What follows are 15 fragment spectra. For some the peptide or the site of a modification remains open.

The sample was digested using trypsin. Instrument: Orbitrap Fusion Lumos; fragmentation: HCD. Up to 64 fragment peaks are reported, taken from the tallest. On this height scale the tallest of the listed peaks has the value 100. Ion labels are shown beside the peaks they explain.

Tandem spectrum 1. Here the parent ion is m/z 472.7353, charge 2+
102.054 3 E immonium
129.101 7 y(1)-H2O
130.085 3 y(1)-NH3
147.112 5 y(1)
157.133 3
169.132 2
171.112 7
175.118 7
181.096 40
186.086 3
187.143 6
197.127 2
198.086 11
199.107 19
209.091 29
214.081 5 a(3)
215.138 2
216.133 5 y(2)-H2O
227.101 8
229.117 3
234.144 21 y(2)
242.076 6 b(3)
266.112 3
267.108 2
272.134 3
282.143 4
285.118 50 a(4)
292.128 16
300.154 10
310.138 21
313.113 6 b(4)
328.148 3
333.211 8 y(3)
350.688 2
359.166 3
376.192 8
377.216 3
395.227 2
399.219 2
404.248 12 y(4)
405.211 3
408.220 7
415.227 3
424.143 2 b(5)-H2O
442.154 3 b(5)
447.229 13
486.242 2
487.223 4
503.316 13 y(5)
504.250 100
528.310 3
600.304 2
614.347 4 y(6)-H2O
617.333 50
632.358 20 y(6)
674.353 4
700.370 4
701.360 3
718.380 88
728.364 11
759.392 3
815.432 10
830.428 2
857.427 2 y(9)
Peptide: SD(-18.01)GAEVAVSK (60%) / S(-18.01)DGAEVAVSK (30%)
Too few site-determining ions to place the modification firmly.

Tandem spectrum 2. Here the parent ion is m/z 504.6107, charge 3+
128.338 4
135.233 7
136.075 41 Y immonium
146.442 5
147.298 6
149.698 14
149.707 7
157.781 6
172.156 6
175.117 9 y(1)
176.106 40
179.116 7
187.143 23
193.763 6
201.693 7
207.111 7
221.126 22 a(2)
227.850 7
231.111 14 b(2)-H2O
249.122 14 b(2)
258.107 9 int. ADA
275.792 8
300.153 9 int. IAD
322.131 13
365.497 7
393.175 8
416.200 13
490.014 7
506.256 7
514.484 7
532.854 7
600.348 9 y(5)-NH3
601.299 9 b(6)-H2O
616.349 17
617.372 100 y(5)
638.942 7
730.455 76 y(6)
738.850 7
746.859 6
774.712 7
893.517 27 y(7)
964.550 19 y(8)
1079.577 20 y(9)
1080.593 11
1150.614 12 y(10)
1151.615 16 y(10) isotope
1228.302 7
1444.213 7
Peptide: FTIADAYLFT(-18.01)VLR (85%) / anything else (15%)

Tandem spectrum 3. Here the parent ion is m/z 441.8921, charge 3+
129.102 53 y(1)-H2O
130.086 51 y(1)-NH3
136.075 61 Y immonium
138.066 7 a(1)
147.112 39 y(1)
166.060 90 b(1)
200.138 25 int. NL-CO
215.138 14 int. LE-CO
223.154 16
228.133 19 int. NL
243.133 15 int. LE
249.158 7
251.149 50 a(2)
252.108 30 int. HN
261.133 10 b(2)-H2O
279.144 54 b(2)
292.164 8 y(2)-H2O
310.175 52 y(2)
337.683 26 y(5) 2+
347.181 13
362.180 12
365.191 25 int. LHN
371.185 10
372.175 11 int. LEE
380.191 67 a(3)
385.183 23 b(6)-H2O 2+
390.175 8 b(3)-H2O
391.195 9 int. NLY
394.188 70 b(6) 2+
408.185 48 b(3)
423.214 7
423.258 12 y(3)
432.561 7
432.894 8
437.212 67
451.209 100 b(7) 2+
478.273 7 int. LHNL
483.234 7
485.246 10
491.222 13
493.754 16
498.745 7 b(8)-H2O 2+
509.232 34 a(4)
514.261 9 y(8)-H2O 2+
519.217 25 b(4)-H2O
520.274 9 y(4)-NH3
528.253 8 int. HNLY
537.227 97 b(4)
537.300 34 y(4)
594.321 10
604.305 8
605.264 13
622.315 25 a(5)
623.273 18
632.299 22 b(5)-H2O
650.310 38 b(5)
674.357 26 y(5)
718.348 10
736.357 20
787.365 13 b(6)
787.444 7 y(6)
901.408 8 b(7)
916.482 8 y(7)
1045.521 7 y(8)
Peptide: (+27.99)-HLEELHNLYK (45%) / (+27.99)-HIEELHNLYK (45%)
I/L variants: identical fragment masses.

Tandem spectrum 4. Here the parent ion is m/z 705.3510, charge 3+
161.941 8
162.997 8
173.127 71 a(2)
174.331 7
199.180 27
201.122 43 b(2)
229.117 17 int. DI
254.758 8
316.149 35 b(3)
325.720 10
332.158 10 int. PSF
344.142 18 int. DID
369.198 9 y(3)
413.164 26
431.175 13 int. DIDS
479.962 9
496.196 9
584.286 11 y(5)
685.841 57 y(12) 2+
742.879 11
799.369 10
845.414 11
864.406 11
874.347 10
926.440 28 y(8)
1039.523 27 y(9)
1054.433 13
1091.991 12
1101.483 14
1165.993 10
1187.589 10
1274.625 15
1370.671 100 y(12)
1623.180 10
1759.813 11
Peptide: TVDIDSIPSFIQDVNTHGR (90%)

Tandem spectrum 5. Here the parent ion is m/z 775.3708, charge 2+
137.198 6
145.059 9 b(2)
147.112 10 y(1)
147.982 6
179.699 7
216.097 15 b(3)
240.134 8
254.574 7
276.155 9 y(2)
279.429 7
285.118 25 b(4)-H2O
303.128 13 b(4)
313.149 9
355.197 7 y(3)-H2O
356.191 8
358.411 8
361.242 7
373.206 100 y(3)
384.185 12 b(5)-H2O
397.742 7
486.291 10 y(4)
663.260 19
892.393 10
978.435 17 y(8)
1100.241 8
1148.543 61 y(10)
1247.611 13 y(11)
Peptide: SGASVGIDDM(+31.99)VIPEK (85%) / anything else (15%)

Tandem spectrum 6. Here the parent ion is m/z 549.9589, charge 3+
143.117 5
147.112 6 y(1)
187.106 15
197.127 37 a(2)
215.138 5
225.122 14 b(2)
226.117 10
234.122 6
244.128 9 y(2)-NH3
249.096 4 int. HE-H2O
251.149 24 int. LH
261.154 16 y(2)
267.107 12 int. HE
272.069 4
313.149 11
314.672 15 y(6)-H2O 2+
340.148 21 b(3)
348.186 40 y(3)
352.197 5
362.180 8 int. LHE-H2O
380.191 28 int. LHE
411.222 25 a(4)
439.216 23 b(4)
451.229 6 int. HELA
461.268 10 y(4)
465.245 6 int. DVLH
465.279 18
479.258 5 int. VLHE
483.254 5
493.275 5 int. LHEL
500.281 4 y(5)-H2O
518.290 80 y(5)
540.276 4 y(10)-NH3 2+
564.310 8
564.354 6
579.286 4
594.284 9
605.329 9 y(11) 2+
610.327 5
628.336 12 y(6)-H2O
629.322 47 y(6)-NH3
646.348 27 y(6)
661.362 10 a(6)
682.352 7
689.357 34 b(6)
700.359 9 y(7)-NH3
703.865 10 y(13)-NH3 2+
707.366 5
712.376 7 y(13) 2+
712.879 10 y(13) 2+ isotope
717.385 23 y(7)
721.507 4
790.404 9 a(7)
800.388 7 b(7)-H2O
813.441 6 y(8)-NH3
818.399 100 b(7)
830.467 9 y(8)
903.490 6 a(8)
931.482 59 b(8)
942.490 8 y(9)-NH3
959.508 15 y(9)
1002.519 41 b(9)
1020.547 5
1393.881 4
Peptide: (-18.01)-ELDVLHELAQGLSNK (75%) / anything else (25%)

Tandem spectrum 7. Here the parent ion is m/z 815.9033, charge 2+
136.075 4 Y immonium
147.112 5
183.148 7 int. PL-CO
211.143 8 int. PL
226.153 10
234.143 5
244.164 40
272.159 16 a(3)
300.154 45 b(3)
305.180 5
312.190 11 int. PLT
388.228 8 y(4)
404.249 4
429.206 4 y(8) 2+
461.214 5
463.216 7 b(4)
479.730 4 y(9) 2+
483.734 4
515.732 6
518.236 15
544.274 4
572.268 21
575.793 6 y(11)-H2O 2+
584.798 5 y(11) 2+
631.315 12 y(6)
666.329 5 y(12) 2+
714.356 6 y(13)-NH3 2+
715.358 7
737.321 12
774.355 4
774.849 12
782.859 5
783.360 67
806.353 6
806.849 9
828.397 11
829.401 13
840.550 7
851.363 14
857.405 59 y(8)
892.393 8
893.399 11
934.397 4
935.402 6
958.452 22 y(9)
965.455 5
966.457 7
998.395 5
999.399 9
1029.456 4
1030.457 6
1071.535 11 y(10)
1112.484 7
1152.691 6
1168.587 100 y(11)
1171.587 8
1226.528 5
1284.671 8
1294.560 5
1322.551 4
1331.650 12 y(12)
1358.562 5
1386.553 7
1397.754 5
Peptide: (+27.99)-SAIYPLTPEQDAAAR (55%) / S(+27.99)AIYPLTPEQDAAAR (25%) / anything else (20%)
Too few site-determining ions to place the modification firmly.

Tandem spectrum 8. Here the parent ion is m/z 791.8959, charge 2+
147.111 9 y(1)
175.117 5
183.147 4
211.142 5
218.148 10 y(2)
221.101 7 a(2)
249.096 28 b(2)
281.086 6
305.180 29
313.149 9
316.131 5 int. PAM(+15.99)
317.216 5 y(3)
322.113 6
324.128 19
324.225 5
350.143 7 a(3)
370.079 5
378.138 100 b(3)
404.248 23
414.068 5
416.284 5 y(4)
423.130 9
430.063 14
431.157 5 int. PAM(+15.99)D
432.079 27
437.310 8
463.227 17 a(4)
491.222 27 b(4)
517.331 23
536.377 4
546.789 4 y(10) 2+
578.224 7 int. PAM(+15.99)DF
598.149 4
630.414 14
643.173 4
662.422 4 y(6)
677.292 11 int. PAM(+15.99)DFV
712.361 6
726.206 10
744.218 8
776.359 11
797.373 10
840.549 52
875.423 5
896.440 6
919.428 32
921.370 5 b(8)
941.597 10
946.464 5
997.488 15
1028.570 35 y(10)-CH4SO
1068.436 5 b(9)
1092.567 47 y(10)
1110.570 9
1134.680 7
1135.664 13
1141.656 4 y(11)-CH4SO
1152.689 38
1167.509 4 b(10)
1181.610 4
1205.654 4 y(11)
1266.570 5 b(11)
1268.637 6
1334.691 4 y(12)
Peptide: Q(-17.03)HELPAM(+15.99)DFVVVAK (70%) / anything else (30%)

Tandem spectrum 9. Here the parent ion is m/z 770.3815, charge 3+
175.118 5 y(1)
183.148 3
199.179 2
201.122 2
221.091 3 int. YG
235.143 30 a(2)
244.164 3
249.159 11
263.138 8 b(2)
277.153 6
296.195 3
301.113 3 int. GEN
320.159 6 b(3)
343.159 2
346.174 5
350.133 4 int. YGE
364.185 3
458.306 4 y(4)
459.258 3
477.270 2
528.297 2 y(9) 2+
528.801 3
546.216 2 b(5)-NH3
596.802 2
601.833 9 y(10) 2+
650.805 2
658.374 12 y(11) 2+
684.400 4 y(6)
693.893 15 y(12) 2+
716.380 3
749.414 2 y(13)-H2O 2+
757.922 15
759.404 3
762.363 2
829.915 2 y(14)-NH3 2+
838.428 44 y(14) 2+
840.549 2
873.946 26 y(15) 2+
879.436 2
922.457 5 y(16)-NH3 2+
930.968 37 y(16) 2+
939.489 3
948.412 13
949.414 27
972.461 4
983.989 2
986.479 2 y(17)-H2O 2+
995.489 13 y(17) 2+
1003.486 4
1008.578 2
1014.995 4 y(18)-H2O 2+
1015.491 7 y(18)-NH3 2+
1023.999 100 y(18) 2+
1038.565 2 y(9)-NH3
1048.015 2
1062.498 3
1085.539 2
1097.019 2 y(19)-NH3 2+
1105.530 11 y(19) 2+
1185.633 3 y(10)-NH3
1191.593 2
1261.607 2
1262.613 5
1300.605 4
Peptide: VYGENAC(+57.02)Q(+0.98)ALFQSRPEAIVR (98%)

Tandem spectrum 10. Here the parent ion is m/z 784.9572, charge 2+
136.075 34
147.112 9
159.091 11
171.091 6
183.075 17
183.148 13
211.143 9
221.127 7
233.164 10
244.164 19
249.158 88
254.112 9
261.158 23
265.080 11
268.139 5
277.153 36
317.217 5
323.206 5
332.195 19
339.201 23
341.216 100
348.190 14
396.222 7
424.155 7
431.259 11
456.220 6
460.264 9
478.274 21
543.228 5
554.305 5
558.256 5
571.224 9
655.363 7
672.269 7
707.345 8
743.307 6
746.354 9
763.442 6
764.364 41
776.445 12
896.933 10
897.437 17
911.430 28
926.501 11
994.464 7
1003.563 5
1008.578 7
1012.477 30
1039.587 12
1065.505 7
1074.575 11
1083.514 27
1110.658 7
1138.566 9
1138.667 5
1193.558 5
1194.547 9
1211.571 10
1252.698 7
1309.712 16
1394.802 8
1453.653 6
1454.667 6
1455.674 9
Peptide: no confident match

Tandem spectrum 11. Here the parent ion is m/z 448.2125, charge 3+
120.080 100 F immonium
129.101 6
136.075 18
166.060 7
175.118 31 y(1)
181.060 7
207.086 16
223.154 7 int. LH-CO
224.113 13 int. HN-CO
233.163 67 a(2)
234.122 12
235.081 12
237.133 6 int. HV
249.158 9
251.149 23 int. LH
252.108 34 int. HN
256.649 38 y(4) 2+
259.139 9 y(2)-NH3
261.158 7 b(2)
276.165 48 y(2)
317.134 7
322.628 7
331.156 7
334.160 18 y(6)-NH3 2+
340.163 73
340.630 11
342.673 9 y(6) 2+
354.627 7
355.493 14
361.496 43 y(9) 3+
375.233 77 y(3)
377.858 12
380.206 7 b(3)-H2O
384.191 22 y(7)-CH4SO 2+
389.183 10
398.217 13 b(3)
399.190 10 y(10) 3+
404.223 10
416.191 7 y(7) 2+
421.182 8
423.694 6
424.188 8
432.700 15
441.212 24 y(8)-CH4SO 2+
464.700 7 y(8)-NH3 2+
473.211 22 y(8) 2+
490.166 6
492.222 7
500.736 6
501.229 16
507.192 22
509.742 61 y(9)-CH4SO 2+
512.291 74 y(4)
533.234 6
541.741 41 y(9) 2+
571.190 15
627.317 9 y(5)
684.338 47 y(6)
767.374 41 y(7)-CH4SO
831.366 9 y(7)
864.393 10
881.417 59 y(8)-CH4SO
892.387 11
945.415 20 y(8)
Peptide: FLHNM(+15.99)GDHVTR (99%)

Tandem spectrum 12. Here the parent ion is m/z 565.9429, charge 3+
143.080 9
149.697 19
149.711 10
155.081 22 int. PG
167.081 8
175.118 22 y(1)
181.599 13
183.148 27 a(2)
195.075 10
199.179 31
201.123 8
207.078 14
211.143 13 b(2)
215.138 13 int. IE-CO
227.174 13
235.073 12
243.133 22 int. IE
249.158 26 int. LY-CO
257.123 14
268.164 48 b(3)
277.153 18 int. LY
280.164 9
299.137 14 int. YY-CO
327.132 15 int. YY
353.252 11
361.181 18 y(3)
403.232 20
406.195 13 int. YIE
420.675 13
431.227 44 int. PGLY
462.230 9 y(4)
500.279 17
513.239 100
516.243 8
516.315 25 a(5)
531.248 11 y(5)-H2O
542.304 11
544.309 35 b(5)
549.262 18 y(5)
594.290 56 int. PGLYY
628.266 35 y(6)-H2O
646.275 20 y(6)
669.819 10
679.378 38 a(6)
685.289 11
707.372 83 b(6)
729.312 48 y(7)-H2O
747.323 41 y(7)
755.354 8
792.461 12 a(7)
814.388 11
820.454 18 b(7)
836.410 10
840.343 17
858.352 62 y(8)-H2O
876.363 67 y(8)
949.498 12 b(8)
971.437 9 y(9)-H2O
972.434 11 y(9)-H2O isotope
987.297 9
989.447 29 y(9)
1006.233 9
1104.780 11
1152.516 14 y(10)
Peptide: LPGLYYIETD(-18.01)STGER (75%) / LPGLYYIETDS(-18.01)TGER (10%) / anything else (15%)
Too few site-determining ions to place the modification firmly.

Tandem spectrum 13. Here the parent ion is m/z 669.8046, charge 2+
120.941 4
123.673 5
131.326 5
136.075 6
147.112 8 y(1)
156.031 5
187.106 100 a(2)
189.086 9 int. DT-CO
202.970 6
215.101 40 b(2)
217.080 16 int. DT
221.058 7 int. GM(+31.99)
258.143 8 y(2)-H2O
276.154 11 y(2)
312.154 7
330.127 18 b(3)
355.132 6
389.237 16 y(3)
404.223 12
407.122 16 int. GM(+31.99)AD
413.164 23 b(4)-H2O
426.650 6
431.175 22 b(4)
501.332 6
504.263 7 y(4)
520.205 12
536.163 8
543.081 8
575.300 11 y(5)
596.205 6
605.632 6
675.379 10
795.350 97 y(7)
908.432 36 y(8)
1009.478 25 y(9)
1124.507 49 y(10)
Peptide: DVDTLGM(+31.99)ADIEK (85%) / anything else (15%)

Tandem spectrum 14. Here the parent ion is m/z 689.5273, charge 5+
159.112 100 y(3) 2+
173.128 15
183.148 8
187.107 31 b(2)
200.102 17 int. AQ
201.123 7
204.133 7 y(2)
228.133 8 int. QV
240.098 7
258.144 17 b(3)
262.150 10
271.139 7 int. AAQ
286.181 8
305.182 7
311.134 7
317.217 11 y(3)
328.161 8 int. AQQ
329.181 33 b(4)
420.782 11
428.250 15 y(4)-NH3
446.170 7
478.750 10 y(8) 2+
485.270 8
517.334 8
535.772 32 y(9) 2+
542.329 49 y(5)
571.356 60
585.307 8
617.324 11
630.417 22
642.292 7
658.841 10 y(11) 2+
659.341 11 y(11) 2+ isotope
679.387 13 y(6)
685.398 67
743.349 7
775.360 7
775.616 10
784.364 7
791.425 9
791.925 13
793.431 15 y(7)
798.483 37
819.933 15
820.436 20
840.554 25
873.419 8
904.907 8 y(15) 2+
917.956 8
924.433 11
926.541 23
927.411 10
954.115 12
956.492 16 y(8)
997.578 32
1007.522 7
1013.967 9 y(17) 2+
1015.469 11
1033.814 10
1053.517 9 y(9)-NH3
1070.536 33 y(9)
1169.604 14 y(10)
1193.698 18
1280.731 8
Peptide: SVAAQQAQYKDQVAFFHGC(+47.98)FVNYNHPQLGK (85%) / anything else (15%)

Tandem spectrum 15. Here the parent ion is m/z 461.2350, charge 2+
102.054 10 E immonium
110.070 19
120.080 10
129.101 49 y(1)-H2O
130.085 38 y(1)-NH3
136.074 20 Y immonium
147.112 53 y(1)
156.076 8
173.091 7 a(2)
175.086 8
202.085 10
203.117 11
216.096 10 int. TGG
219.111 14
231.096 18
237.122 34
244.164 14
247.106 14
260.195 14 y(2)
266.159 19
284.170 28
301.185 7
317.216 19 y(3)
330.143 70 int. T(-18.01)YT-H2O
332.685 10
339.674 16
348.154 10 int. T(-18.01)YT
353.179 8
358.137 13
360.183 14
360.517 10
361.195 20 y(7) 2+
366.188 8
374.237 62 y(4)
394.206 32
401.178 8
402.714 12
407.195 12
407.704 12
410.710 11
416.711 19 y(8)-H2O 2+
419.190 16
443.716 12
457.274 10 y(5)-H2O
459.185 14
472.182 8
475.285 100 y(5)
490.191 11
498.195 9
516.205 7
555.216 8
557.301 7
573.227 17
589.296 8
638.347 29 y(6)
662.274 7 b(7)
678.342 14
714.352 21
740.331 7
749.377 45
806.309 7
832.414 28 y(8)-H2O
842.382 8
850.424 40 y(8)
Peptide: AET(-18.01)YTGGLK (75%) / AE(-18.01)TYTGGLK (15%)
Too few site-determining ions to place the modification firmly.